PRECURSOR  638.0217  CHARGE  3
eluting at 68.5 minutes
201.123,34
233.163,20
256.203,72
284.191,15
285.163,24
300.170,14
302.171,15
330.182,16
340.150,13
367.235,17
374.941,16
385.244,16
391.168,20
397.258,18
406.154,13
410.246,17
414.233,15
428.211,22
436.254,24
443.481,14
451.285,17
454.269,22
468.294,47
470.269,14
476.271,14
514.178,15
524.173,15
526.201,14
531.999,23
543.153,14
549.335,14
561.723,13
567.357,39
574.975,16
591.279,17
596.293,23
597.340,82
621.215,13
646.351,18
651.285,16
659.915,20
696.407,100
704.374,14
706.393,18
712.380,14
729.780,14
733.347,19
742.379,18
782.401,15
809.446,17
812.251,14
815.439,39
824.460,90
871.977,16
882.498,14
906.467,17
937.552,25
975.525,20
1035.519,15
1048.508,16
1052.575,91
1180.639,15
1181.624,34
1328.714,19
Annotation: 397.26 (y3), 468.29 (y4), 597.34 (y5), 696.41 (y6), 824.46 (y7), 937.55 (y8), 1052.58 (y9), 1180.64 (y10), 385.24 (b3), 975.53 (b8), 712.38 (y12-17(2+)), 367.24 (b3-18), 454.27 (b4-18), 567.36 (b5-18), 256.20 (a2), 201.12 (int(SL)), 302.17 (int(LTS))
Candidate sequences:
#1 [Carbamidomethyl]-LLTSLFQDLQVEALHK | likely
Neutral mass: 1911.043 Da

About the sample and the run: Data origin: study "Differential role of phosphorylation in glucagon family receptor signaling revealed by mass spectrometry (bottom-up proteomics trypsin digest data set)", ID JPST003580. The origin of the sample is Homo sapiens. The sample: strain: FreeStyle 293-F; material: cells; treatment: glucagon (1-29); dose: 1 µM; time: 10 min. Proteins were proteolysed with trypsin.